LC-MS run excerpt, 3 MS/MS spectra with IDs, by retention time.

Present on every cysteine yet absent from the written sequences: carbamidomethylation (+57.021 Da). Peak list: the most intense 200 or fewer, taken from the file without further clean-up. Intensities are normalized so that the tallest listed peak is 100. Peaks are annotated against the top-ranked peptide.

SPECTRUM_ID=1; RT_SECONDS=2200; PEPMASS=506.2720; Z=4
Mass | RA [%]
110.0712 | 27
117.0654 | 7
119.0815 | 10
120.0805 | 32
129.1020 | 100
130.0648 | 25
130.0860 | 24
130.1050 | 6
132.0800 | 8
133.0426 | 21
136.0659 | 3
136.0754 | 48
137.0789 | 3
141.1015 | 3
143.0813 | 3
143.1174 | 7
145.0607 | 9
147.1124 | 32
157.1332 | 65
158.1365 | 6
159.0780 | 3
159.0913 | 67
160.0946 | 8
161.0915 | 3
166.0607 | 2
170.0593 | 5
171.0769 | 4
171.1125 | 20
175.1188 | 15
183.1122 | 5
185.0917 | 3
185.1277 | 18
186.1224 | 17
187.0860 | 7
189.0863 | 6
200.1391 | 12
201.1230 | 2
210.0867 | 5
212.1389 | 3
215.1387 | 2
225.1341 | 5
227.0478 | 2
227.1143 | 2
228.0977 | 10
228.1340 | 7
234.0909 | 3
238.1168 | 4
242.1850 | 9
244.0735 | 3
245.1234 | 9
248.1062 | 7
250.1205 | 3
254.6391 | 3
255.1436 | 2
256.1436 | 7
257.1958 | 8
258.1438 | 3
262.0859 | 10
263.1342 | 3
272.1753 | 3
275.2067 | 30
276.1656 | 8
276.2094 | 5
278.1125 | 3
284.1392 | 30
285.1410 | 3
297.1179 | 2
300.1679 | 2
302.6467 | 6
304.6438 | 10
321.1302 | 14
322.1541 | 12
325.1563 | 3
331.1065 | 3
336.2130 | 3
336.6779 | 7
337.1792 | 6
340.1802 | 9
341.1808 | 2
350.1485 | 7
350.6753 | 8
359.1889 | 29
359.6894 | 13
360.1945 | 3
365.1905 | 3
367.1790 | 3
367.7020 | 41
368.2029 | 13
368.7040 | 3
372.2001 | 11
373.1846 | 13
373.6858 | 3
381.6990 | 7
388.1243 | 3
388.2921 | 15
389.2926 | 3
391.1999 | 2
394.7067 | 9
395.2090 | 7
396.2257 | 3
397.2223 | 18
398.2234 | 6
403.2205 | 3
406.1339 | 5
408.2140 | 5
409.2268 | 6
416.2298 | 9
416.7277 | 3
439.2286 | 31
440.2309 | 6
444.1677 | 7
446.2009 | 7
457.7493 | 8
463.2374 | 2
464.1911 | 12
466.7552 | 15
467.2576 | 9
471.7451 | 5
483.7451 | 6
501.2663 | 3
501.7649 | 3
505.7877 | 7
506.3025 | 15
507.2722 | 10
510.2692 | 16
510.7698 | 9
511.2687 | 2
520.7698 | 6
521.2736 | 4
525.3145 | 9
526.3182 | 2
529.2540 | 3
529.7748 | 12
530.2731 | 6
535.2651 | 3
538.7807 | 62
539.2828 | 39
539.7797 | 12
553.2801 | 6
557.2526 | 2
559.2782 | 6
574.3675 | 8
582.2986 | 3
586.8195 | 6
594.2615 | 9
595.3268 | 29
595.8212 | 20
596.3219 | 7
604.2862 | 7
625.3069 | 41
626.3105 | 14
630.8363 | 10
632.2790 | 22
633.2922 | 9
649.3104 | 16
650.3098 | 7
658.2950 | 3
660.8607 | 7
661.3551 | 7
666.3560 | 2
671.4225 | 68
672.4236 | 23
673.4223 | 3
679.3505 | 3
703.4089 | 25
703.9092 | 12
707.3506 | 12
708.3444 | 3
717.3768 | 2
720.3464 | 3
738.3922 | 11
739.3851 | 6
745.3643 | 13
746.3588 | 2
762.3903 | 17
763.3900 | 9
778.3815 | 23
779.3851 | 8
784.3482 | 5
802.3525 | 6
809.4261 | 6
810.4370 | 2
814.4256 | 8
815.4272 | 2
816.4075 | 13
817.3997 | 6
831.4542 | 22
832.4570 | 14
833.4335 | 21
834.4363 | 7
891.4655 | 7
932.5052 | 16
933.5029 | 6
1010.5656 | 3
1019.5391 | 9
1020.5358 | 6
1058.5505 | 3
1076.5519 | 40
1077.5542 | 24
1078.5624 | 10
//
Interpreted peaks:
int(GS-CO) 117.07
y1-H2O 129.10
y1-NH3 130.09
y1-H2O isotope 130.11
imm C(cam) 133.04
imm Y 136.08
imm Y isotope 137.08
int(IG-CO) 143.12
int(GS) 145.06
y1 147.11
int(LA-CO) 157.13
int(LA-CO) isotope 158.14
imm W 159.09
imm W isotope 160.09
int(ST-CO) 161.09
int(ST-H2O) 171.08
int(IG) 171.11
int(LA) 185.13
b2 186.12
int(ST) 189.09
int(TC-CO) 234.09
int(LK) 242.19
int(TC-H2O) 244.07
int(YN-CO) 250.12
int(PW-CO) 256.14
y2-H2O 257.20
int(IGS) 258.14
int(TC) 262.09
int(WL-CO) 272.18
y2 275.21
y2 isotope 276.21
int(YN) 278.11
int(PW) 284.14
int(PW) isotope 285.14
int(WL) 300.17
int(WY-CO) 322.15
b5 2+ 325.16
y5 2+ 336.21
int(WY) 350.15
int(IGST) 359.19
int(IGST) isotope 360.19
b3 372.20
b6-NH3 2+ 373.18
b6-NH3 2+ isotope 373.69
b6 2+ 381.70
y3 388.29
y3 isotope 389.29
int(YNL) 391.20
y10 3+ 397.22
b7-H2O 2+ 408.21
y6 2+ 416.23
y6 2+ isotope 416.73
int(CPW) 444.17
y7-H2O 2+ 457.75
int(WYN) 464.19
y7 2+ 466.76
y7 2+ isotope 467.26
y8-H2O 2+ 501.27
y8-H2O 2+ isotope 501.76
a4 507.27
y8 2+ 510.27
y8 2+ isotope 510.77
y8 2+ 2nd isotope 511.27
int(PWLK) 525.31
int(PWLK) isotope 526.32
y9-H2O 2+ 529.77
y9-H2O 2+ isotope 530.27
b4 535.27
y9 2+ 538.78
y9 2+ isotope 539.28
y9 2+ 2nd isotope 539.78
int(CPWL) 557.25
y4 574.37
y10-NH3 2+ 586.82
y10 2+ 595.33
y11 2+ 630.84
b5-NH3 632.28
b5 649.31
b5 isotope 650.31
y5 671.42
y5 isotope 672.42
y5 2nd isotope 673.42
b6-NH3 745.36
b6 762.39
b6 isotope 763.39
y6-NH3 814.43
y6-NH3 isotope 815.43
b7-NH3 816.41
y6 831.45
y6 isotope 832.46
b7 833.43
b7 isotope 834.44
y7 932.51
y7 isotope 933.50
y8 1019.54
y8 isotope 1020.54
y9-H2O 1058.55
y9 1076.55
y9 isotope 1077.55
y9 2nd isotope 1078.56
Assignment: GKWYNLAIGSTCPWLKK
Confidence in the match: 99%
Mods: only the fixed ones; Precursor error: +1.6 ppm; Taxon: Homo sapiens; Stretches of unproven order: G1-K2
Probable co-eluting peptide: NLHGDGIALWYTR, charge 3, m/z 505.93; its peaks: y1 175.12, b2 228.13, y2 276.17, b3 365.19, y3 439.23, b6 594.26, y4 625.31, b7 707.35, y5 738.39, b8 778.38, y6 809.43, b9 891.47

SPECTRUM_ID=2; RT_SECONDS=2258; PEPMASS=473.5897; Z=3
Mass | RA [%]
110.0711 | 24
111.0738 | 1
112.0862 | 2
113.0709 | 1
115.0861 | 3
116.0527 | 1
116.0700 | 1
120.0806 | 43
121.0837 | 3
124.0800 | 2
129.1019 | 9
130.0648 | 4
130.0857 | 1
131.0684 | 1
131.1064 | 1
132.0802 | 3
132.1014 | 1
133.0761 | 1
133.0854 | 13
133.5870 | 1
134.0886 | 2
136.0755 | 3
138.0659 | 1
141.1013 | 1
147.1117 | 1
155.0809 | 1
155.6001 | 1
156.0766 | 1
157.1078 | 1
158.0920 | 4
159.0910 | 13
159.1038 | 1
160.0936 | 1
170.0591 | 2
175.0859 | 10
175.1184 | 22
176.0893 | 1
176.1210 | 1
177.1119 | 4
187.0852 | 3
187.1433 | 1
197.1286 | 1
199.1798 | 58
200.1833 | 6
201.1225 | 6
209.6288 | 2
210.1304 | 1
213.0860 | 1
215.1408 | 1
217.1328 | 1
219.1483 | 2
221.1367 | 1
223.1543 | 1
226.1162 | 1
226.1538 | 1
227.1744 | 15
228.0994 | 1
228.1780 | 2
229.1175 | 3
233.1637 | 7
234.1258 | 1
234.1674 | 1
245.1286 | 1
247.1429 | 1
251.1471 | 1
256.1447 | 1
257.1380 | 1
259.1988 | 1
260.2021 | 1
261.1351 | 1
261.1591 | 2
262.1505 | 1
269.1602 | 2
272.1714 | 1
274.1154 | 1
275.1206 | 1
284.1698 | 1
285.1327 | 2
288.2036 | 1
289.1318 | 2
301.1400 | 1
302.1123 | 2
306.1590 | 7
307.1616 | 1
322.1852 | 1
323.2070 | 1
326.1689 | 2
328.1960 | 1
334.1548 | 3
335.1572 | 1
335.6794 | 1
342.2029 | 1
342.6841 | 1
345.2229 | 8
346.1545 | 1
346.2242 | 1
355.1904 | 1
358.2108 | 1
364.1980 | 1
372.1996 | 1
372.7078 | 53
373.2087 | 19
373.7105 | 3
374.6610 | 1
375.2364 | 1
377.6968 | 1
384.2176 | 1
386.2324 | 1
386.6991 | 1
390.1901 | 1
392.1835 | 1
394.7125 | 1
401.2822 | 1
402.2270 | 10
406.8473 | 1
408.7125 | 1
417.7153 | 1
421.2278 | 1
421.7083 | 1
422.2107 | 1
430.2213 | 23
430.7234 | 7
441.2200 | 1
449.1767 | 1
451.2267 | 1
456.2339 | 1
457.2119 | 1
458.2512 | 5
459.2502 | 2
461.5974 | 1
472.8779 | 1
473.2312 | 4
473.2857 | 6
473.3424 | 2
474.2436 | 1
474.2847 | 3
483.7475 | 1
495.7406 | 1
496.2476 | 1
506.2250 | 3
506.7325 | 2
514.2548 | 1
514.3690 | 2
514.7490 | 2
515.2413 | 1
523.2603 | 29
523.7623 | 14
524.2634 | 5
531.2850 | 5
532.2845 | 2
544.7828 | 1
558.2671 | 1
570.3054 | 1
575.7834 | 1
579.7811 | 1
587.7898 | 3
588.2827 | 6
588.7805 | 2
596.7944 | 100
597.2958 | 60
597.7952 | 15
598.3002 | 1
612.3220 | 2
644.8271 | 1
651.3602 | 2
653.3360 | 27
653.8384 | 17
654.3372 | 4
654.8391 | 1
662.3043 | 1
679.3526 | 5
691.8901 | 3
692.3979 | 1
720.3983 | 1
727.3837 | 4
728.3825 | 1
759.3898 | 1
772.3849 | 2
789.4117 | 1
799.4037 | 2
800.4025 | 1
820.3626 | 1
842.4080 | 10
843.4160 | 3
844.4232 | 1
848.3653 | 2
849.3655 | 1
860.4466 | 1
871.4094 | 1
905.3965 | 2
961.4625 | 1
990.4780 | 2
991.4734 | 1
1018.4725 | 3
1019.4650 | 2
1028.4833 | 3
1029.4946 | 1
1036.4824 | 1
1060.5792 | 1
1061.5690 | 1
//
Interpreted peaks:
imm R-NH3 112.09
imm F 120.08
imm F isotope 121.08
y1-H2O 157.11
y1-NH3 158.09
imm W 159.09
imm W isotope 160.09
y1 175.12
y1 isotope 176.12
a2 199.18
a2 isotope 200.18
b2 227.17
b2 isotope 228.18
int(LF-CO) 233.16
int(LF-CO) isotope 234.17
int(LF) 261.16
int(WD-CO) 274.12
y2 288.20
int(WD) 302.11
int(FW-CO) 306.16
int(FW-CO) isotope 307.16
y3-NH3 328.20
int(FW) 334.15
int(FW) isotope 335.16
y3 345.22
y3 isotope 346.22
y7-NH3 2+ 364.20
y7 2+ 372.71
y7 2+ isotope 373.21
y7 2+ 2nd isotope 373.71
y8-NH3 2+ 421.71
y8-NH3 2+ isotope 422.21
y8 2+ 430.22
y8 2+ isotope 430.72
int(FWD) 449.18
y5-NH3 514.25
y9-NH3 2+ 514.75
y9 2+ 523.26
y9 2+ isotope 523.76
y9 2+ 2nd isotope 524.26
y5 531.29
y5 isotope 532.28
y10-H2O 2+ 587.79
y10-NH3 2+ 588.28
y10-NH3 2+ isotope 588.78
y10 2+ 596.79
y10 2+ isotope 597.30
y10 2+ 2nd isotope 597.80
y10 2+ 3rd isotope 598.30
y11-NH3 2+ 644.83
y11 2+ 653.34
y11 2+ isotope 653.84
y11 2+ 2nd isotope 654.34
y11 2+ 3rd isotope 654.84
y7-NH3 727.38
y7-NH3 isotope 728.38
y8-NH3 842.41
y8-NH3 isotope 843.42
y8-NH3 2nd isotope 844.42
y9-NH3 1028.48
y9-NH3 isotope 1029.49
Assignment: LLFWDGRGEGLR
Confidence in the match: 99%
Mods: none; Precursor error: +0.4 ppm; Taxon: Homo sapiens; Stretches of unproven order: G6-R7, G8-E9

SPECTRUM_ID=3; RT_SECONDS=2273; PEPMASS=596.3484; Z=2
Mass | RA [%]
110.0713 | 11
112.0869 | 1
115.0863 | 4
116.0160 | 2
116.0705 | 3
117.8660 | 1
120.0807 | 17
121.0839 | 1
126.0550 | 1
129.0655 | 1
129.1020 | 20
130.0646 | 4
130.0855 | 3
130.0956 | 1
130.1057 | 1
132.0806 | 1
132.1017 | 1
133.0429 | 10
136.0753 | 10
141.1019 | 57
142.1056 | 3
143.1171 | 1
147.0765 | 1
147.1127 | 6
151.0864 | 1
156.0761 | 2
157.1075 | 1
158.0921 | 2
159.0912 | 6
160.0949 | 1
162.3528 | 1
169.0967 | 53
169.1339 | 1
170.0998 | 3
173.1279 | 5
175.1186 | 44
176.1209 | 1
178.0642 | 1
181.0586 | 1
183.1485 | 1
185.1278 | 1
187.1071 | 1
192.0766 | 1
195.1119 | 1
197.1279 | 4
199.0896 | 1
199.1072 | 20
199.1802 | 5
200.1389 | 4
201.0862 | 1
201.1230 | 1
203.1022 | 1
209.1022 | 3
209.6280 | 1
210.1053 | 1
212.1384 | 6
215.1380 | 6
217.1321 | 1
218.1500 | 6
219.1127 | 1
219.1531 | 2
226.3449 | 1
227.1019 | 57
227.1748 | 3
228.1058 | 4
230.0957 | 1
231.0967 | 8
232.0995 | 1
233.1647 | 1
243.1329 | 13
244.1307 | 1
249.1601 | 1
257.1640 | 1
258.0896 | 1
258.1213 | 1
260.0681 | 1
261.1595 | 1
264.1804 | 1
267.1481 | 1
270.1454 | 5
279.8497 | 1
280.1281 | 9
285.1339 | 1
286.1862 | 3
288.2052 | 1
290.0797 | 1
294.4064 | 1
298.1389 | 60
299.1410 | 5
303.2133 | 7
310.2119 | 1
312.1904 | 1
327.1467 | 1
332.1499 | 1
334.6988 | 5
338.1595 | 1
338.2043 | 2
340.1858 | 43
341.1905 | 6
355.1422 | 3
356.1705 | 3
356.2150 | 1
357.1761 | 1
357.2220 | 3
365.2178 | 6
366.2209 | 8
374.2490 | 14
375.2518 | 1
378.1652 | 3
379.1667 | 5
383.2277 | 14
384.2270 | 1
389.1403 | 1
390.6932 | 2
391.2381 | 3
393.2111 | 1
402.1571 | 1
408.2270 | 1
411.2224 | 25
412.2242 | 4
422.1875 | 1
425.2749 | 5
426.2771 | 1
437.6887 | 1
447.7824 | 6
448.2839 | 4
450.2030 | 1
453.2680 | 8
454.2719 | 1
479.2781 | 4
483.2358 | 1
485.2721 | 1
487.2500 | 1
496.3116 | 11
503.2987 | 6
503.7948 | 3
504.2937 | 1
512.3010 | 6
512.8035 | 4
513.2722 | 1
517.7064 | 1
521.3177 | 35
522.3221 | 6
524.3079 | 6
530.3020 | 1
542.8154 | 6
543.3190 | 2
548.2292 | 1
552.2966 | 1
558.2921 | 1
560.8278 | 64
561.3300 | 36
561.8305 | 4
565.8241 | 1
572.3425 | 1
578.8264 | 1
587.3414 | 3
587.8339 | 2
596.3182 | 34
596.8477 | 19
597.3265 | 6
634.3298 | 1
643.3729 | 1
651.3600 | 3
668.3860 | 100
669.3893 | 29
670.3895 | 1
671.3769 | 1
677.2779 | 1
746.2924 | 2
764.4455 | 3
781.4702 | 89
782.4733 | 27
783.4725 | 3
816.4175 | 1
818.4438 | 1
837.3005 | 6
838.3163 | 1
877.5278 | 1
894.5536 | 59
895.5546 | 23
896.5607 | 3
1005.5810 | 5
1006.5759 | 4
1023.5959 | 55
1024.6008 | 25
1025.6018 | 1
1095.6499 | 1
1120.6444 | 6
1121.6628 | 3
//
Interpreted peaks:
imm R-NH3 112.09
imm F 120.08
imm F isotope 121.08
a2 141.10
a2 isotope 142.11
b2-H2O 151.09
y1-H2O 157.11
y1-NH3 158.09
b2 169.10
b2 isotope 170.10
y1 175.12
y1 isotope 176.12
int(PE-CO) 199.11
int(LL-CO) 199.18
int(AK) 200.14
int(EL-CO) 215.14
int(FA) 219.11
int(PE) 227.10
int(LL) 227.17
int(PE) isotope 228.11
int(LF-CO) 233.16
int(EL) 243.13
int(LF) 261.16
a3 270.15
b3-H2O 280.13
y2-NH3 286.19
b3 298.14
b3 isotope 299.14
y2 303.21
y5 2+ 334.70
int(ELL-H2O) 338.20
int(PEL) 340.19
int(PEL) isotope 341.19
int(ELL) 356.22
y3-NH3 357.22
y3 374.25
y3 isotope 375.25
a4 383.23
y6 2+ 391.24
b4-H2O 393.21
int(LFF) 408.23
b4 411.22
b4 isotope 412.22
y7 2+ 447.78
y7 2+ isotope 448.28
int(PELL) 453.27
int(PELL) isotope 454.27
a5 496.31
y8-H2O 2+ 503.30
y8 2+ 512.30
y8 2+ isotope 512.80
y4 521.32
y4 isotope 522.32
b5 524.31
y9 2+ 560.83
y9 2+ isotope 561.33
y9 2+ 2nd isotope 561.83
parent-H2O 2+ 587.34
parent-NH3 2+ 587.83
y5-NH3 651.36
y5 668.39
y5 isotope 669.39
y5 2nd isotope 670.39
b6 671.38
y6-NH3 764.45
y6 781.47
y6 isotope 782.47
y6 2nd isotope 783.47
b7 818.44
y7-NH3 877.53
y7 894.55
y7 isotope 895.55
y7 2nd isotope 896.56
y8-H2O 1005.58
y8-H2O isotope 1006.58
y8 1023.60
y8 isotope 1024.60
y8 2nd isotope 1025.60
y9 1120.64
Assignment: APELLFFAKR
Confidence in the match: 99%
Mods: none; Precursor error: +0.9 ppm; Taxon: Homo sapiens; Stretches of unproven order: none

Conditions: The specimen is from Homo sapiens. Fragmentation used: HCD.